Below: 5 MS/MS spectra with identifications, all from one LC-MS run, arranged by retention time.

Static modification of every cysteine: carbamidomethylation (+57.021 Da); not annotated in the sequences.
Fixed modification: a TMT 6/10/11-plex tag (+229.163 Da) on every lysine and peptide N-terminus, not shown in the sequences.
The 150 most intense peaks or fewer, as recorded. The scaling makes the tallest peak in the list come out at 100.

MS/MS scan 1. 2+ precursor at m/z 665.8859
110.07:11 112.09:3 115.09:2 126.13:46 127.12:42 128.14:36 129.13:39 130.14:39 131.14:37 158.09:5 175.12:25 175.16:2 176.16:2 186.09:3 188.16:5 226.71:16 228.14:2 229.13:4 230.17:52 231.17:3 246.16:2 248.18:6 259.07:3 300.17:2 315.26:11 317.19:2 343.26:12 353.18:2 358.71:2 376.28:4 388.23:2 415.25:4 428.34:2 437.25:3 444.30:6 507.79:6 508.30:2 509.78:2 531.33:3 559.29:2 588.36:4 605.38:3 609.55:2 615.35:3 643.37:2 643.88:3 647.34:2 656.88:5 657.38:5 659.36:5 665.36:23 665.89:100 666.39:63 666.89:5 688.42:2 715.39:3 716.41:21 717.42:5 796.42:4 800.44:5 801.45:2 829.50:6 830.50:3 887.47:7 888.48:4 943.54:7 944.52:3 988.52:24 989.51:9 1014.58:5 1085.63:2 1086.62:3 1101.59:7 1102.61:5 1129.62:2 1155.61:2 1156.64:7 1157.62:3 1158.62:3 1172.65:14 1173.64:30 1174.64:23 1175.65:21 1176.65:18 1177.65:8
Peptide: ITSGQLNAAAR
Estimated probability: 0.90
Lower-ranked matches: nothing close
Molecular formula: C53[13C]4H100N17[15N]O18
Matched intensity: 71%
Ions assigned:
112.09 → imm(R-NH3)
126.13 → tag reporter
127.12 → tag reporter
128.14 → tag reporter
129.13 → tag reporter
130.14 → tag reporter
131.14 → tag reporter
158.09 → y1-NH3
175.12 → y1
186.09 → internal-GQ
228.14 → internal-LN
229.13 → y2-NH3
230.17 → whole tag
231.17 → whole tag isotope
246.16 → y2
300.17 → y3-NH3
315.26 → a1
317.19 → y3
343.26 → b1
388.23 → y4
444.30 → b2
531.33 → b3
588.36 → b4
615.35 → y6
656.88 → precursor-H2O^2
657.38 → precursor-H2O^2 isotope
665.89 → precursor^2
666.39 → precursor^2 isotope
666.89 → precursor^2 2nd isotope
688.42 → a5
716.41 → b5
717.42 → b5 isotope
800.44 → y8
801.45 → y8 isotope
829.50 → b6
830.50 → b6 isotope
887.47 → y9
888.48 → y9 isotope
943.54 → b7
988.52 → y10
989.51 → y10 isotope
1014.58 → b8
1085.63 → b9

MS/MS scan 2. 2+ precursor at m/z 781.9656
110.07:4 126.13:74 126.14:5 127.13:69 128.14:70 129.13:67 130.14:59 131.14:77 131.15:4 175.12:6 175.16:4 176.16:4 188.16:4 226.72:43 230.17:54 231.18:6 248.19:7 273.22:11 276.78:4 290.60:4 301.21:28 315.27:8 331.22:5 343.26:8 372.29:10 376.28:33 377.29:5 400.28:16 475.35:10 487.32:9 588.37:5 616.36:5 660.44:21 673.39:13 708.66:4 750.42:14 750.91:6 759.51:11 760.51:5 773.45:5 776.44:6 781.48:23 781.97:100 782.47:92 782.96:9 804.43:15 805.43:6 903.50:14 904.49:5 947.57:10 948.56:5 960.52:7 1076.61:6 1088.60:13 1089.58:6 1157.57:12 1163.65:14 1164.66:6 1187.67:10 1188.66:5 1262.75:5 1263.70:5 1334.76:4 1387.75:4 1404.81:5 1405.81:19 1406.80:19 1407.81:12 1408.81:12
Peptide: AVSEGMVGQVK
Estimated probability: 0.99
Lower-ranked matches: nothing close
Molecular formula: C62[13C]8H121N15[15N]2O20S
Matched intensity: 80%
Ions assigned:
126.13 → tag reporter
127.13 → tag reporter
128.14 → tag reporter
129.13 → tag reporter
130.14 → tag reporter
131.14 → tag reporter
230.17 → whole tag
231.18 → whole tag isotope
273.22 → a1
301.21 → b1
372.29 → a2
376.28 → y1
377.29 → y1 isotope
400.28 → b2
475.35 → y2
487.32 → b3
588.37 → a4
616.36 → b4
660.44 → y4
673.39 → b5
759.51 → y5
760.51 → y5 isotope
773.45 → precursor-NH3^2
776.44 → a6
781.97 → precursor^2
782.47 → precursor^2 isotope
782.96 → precursor^2 2nd isotope
804.43 → b6
805.43 → b6 isotope
903.50 → b7
904.49 → b7 isotope
947.57 → y7
948.56 → y7 isotope
960.52 → b8
1076.61 → y8
1088.60 → b9
1163.65 → y9
1164.66 → y9 isotope
1187.67 → b10
1188.66 → b10 isotope
1262.75 → y10

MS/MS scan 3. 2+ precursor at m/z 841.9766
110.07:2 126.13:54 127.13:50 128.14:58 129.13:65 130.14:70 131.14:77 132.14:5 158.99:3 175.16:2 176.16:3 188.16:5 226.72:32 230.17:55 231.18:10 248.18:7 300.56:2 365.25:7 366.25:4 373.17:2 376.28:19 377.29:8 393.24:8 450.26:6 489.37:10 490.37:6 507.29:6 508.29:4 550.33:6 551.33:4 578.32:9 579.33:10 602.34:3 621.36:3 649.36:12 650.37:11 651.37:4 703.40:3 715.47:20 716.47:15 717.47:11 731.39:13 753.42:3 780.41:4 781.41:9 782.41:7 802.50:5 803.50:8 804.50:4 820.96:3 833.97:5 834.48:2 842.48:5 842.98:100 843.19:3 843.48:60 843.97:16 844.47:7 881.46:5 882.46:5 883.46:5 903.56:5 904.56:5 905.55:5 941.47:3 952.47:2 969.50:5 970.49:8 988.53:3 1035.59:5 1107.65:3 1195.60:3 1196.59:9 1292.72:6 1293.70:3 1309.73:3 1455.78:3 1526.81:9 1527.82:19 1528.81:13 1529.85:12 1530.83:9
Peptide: YGGAAMTSPELK
Estimated probability: 0.99
Lower-ranked matches: nothing close
Molecular formula: C69[13C]8H125N15[15N]2O22S
Matched intensity: 58%
Ions assigned:
126.13 → tag reporter
127.13 → tag reporter
128.14 → tag reporter
129.13 → tag reporter
130.14 → tag reporter
131.14 → tag reporter
132.14 → tag reporter isotope
230.17 → whole tag
231.18 → whole tag isotope
365.25 → a1
376.28 → y1
377.29 → y1 isotope
393.24 → b1
450.26 → b2
489.37 → y2
490.37 → y2 isotope
507.29 → b3
550.33 → a4
551.33 → a4 isotope
578.32 → b4
621.36 → a5
649.36 → b5
715.47 → y4
716.47 → y4 isotope
717.47 → y4 2nd isotope
780.41 → b6
802.50 → y5
881.46 → b7
882.46 → b7 isotope
883.46 → b7 2nd isotope
903.56 → y6
904.56 → y6 isotope
905.55 → y6 2nd isotope

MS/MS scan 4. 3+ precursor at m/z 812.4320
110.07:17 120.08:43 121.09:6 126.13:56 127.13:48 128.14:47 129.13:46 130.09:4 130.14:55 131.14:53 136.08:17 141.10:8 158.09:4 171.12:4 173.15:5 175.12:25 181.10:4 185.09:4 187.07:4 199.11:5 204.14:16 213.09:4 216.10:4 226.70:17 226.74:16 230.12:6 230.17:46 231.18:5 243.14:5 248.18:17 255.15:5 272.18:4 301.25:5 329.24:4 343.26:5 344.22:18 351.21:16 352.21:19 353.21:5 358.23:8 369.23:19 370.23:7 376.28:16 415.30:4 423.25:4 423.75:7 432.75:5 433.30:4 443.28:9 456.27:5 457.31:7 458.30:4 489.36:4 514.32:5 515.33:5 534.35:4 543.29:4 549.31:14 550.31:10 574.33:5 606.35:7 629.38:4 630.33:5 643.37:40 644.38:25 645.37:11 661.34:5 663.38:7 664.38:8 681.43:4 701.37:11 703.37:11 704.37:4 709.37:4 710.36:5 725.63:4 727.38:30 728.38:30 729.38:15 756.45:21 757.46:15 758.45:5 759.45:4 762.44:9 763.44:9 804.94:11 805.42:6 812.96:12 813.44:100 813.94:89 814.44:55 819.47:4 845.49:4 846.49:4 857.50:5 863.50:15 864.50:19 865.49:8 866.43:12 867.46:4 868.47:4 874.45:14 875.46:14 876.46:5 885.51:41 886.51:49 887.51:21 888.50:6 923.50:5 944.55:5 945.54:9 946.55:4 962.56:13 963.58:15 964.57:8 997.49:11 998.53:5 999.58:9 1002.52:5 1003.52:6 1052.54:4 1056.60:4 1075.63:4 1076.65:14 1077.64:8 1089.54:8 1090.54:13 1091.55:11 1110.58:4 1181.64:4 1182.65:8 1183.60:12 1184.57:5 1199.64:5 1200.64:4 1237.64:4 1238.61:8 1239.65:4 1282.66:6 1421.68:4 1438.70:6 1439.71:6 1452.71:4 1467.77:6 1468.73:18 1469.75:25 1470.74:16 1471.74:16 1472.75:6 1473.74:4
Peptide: GAVGELEIGGSFSQFPSSSPPR
Estimated probability: 0.99
Lower-ranked matches: nothing close
Molecular formula: C105[13C]4H168N27[15N]O35
Matched intensity: 40%
Ions assigned:
120.08 → imm(F)
121.09 → imm(F) isotope
126.13 → tag reporter
127.13 → tag reporter
128.14 → tag reporter
129.13 → tag reporter
130.14 → tag reporter
131.14 → tag reporter
158.09 → y1-NH3
175.12 → y1
230.17 → whole tag
231.18 → whole tag isotope
255.15 → y2-NH3
272.18 → y2
352.21 → y3-NH3
353.21 → y3-NH3 isotope
358.23 → b2
369.23 → y3
370.23 → y3 isotope
456.27 → y4
457.31 → b3
514.32 → b4
543.29 → y5
630.33 → y6
643.37 → b5
644.38 → b5 isotope
645.37 → b5 2nd isotope
709.37 → y7-H2O
710.36 → y7-NH3
727.38 → y7
756.45 → b6
757.46 → b6 isotope
857.50 → a7
874.45 → y8
875.46 → y8 isotope
876.46 → y8 2nd isotope
885.51 → b7
1002.52 → y9
1089.54 → y10
1181.64 → b11-H2O
1199.64 → b11
1200.64 → b11 isotope

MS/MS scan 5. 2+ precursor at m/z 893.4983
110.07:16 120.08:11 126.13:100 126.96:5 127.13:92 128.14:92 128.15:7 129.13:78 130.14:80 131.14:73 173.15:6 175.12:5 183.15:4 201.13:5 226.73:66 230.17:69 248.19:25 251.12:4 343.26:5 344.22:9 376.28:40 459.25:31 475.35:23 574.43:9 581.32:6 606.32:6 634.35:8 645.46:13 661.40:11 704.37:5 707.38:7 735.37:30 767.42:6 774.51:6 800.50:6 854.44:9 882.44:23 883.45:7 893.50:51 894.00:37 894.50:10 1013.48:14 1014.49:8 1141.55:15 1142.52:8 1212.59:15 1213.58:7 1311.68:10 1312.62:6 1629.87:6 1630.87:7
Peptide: NDFEFMQAVVK
Estimated probability: 0.99
Lower-ranked matches: nothing close
Molecular formula: C76[13C]8H130N16[15N]2O22S
Matched intensity: 81%
Ions assigned:
120.08 → imm(F)
126.13 → tag reporter
127.13 → tag reporter
128.14 → tag reporter
129.13 → tag reporter
130.14 → tag reporter
131.14 → tag reporter
230.17 → whole tag
344.22 → b1
376.28 → y1
459.25 → b2
475.35 → y2
574.43 → y3
606.32 → b3
645.46 → y4
735.37 → b4
854.44 → a5
882.44 → b5
883.45 → b5 isotope
893.50 → precursor^2
894.00 → precursor^2 isotope
894.50 → precursor^2 2nd isotope
1013.48 → b6
1014.49 → b6 isotope
1141.55 → b7
1212.59 → b8
1213.58 → b8 isotope
1311.68 → b9

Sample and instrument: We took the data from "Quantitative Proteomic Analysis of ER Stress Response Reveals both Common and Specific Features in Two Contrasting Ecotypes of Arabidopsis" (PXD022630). The biological source of the sample is Arabidopsis thaliana. For digestion, trypsin was used. Fragment spectra were generated by HCD and measured on Q Exactive.